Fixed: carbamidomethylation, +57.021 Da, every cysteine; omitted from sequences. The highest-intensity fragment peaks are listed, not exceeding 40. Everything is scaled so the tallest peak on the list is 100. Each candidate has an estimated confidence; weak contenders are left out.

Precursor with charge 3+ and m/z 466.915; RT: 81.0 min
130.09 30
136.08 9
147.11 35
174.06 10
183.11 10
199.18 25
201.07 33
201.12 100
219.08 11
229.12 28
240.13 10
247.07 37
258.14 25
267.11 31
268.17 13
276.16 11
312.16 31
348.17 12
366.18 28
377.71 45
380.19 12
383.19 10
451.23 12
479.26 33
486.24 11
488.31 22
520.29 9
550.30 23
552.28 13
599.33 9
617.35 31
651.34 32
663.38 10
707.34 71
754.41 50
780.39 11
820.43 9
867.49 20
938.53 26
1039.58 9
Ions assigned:
- y1-17, 130.09
- y1, 147.11
- a2, 219.08
- b2, 247.07
- y2-18, 258.14
- y2, 276.16
- internal HEV-18, 348.17
- internal HEV, 366.18
- y6^2, 377.71
- internal LHE, 380.19
- internal ALHE, 451.23
- internal LHEV, 479.26
- y4, 488.31
- y9^2, 520.29
- y5, 617.35
- y6, 754.41
- y7, 867.49
- y8, 938.53
- y9, 1039.58
Ranked matches:
  MDLTALHEVLEK (99%)
Monoisotopic mass: 1397.7225 Da; Matched intensity: 48%; Bond coverage: 9 of 11; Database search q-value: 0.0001; Taxon: Cajanus cajan; Measured neutral mass: 1397.723 Da; Residues the ladder does not order: M1-D2, V9-L10

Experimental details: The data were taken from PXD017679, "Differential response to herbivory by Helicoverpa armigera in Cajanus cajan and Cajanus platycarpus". The biological material was derived from Cajanus cajan. Digestion enzyme: trypsin. Acquisition instrument: Q Exactive HF.